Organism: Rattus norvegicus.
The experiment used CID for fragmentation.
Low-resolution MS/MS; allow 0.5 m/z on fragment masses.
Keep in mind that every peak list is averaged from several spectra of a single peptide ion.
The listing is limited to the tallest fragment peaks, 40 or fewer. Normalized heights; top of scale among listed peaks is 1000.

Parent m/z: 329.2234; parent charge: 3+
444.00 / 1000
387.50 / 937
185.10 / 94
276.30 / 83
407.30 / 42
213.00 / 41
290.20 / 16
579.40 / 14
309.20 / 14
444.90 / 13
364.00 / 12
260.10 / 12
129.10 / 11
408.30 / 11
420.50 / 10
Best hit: VIRPLFLK
Assignment confidence: favoured
Next best: VIRPIFLK, outside chance
The I/L forms fit the peaks equally well.
Peak annotations for the leading candidate:
- y7^2, 444.00
- y6^2, 387.50
- a2 or b3^2, 185.10
- y3, 407.30
- b2, 213.00
- b5, 579.40
- y3 M+1, 408.30